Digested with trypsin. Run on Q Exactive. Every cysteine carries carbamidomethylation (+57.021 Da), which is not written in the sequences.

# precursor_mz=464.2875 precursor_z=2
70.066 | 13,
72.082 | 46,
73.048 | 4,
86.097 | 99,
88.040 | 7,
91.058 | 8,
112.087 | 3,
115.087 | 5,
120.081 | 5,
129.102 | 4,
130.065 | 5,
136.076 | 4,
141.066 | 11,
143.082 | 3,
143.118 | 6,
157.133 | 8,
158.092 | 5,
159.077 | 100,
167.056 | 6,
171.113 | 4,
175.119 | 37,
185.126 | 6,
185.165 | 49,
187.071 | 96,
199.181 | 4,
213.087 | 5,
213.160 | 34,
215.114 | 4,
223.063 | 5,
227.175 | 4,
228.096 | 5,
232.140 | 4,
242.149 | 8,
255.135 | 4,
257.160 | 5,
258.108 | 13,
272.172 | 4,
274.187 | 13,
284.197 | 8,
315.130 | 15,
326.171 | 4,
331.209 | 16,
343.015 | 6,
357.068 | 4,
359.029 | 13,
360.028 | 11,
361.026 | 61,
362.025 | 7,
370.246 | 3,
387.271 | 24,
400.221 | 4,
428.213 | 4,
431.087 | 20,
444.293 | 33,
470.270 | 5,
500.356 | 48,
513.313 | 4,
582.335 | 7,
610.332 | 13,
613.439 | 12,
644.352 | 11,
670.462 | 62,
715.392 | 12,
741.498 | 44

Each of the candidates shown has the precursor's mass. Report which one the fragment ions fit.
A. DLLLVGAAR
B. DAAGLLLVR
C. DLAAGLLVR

(B)

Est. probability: 90%
Fragment matches:
- 72.082: Imm-V
- 86.097: Imm-L/I
- 88.040: a1
- 112.087: Imm-R-17
- 115.087: internal AA-28
- 143.082: internal AA
- 143.118: internal GL-28
- 158.092: y1-17
- 159.077: a2
- 171.113: internal GL
- 175.119: y1
- 185.165: internal LV-28
- 187.071: b2
- 199.181: internal LL-28
- 213.160: internal LV
- 227.175: internal LL
- 242.149: internal AGL
- 257.160: y2-17
- 258.108: b3
- 274.187: y2
- 284.197: internal GLL
- 315.130: b4
- 370.246: y3-17
- 387.271: y3
- 400.221: a5
- 428.213: b5
- 500.356: y4
- 613.439: y5
- 670.462: y6
- 741.498: y7